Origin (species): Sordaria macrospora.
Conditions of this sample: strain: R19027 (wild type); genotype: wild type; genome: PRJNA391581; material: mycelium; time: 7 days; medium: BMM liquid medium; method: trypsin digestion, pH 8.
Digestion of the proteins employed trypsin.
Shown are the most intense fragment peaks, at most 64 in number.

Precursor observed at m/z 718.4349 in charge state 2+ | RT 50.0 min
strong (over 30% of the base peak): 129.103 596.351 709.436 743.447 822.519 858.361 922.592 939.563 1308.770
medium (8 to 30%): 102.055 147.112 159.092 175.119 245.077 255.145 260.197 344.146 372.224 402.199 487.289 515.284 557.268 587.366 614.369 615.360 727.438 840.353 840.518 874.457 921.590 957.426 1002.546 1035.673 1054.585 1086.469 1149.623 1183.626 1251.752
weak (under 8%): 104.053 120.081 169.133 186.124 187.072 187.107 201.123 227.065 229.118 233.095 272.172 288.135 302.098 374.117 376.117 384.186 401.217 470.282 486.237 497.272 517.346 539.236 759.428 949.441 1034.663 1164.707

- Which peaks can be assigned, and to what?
  102.055 (immonium E) | 175.119 (y(1)) | 186.124 (b(2)) | 255.145 (b(3)-H2O) | 272.172 (y(2)) | 384.186 (b(4)-H2O) | 402.199 (b(4)) | 487.289 (a(5)) | 497.272 (b(5)-H2O) | 515.284 (b(5)) | 596.351 (y(6)) | 709.436 (y(7)) | 727.438 (b(7)) | 822.519 (y(8)) | 840.518 (b(8)) | 921.590 (y(9)) | 1034.663 (y(10)) | 1164.707 (b(12))

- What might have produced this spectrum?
  KGSEIVLIPAGVPR, probability 0.99

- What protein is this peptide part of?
  Malate dehydrogenase (SMACR_08400, A0A8S8ZBS2), residues 86 to 99.

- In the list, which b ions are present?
  b2, b4, b5, b7, b8 and b12.

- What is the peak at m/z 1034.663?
  You are looking at y(10) at m/z 1034.663, which corresponds to the last 10 residues (IVLIPAGVPR), charge 1+.

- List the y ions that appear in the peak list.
  y1, y2, y6, y7, y8, y9 and y10.